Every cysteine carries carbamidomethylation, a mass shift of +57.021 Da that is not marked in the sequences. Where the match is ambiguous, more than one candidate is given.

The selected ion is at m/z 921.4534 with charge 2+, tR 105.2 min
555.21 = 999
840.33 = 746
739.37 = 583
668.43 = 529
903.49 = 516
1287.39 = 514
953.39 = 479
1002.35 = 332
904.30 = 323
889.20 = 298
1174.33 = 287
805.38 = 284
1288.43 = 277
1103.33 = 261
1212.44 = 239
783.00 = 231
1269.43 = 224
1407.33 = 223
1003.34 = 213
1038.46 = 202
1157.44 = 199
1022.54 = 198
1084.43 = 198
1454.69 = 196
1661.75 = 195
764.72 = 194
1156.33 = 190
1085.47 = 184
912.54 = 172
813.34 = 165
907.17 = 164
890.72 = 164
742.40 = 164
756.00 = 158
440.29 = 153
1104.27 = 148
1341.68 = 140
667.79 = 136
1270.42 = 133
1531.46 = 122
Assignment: MQQLEQMLTALDQMR[+6.0201]
Confidence: 99%
Elemental formula: C69[13C]6H130N22O25S3 | Mass error: -1.0 ppm | Backbone bonds with an ion: 11 of 14 | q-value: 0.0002 | Residues the ladder does not order: M1-Q3, Q13-M14
Fragment assignments: {"440.29": "y_3", "555.21": "y_4", "668.43": "y_5", "739.37": "y_6", "840.33": "y_7", "953.39": "y_8", "1084.43": "y_9", "1212.44": "y_10", "1341.68": "y_11", "1454.69": "y_12", "889.20": "b_7", "1002.35": "b_8", "1103.33": "b_9", "1174.33": "b_10", "1287.39": "b_11", "1661.75": "b_14", "783.00": "y_13-H2O^2", "1156.33": "b_10-H2O", "1157.44": "b_10-NH3", "1269.43": "b_11-H2O", "912.54": "p-H2O^2", "1003.34": "b_8 isotope", "1104.27": "b_9 isotope", "1270.42": "b_11-H2O isotope", "1288.43": "b_11 isotope"}

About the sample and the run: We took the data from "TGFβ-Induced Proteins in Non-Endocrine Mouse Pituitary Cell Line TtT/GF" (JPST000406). The sample analysed here came from Mus musculus. The study asks which proteins are induced by TGFβ in the mouse pituitary cell line TtT/GF, which has folliculostellate and pericyte-like properties. SILAC was used: vehicle-treated cells in light medium were mixed with heavy-labelled cells treated with TGFβ or with the TGFβ receptor I inhibitor SB431542, in three experiments, with fractionated samples measured twice. Proteolysis was carried out with trypsin. Instrument for these spectra: LTQ Orbitrap. Fragment masses are of low resolution, good to about 0.5 m/z.